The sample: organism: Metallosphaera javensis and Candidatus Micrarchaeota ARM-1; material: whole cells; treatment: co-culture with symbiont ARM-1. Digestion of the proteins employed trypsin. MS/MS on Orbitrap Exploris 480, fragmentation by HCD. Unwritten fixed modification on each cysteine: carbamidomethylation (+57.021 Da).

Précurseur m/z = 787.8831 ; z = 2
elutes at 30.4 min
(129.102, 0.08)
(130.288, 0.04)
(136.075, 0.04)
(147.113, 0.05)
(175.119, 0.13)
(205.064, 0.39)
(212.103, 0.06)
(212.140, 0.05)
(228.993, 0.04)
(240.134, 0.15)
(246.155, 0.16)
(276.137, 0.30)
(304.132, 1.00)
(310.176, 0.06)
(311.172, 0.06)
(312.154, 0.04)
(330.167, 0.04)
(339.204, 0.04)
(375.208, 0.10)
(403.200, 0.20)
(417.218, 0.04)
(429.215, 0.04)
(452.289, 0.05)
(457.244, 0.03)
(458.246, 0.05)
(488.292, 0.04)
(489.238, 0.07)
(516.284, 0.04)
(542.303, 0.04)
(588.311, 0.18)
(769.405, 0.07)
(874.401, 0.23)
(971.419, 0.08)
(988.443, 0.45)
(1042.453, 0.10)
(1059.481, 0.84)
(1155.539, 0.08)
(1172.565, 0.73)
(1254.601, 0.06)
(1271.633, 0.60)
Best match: M(ox)GVVLANGNDVNEAR
Match probability: 0.99
Competing matches: nothing close
Chemical formula: C63H107N21O24S; Mass error: -0.1 ppm; Share of listed intensity explained: 88%; Cleavages seen: 10 of 14; Residues the ladder does not order: M1-G2, G8-D10, N12-E13
Assigned peaks: y1 175.119; y2 246.155; y4 489.238; y5 588.311; y8 874.401; y9 988.443; y10 1059.481; y11 1172.565; y12 1271.633; b2 205.064; b3 304.132; b4 403.200; b5 516.284; y9-17 971.419; y10-17 1042.453; y11-17 1155.539; y12-17 1254.601; b3-64 240.134; b4-64 339.204; b5-64 452.289; a3 276.137; a4 375.208; a5 488.292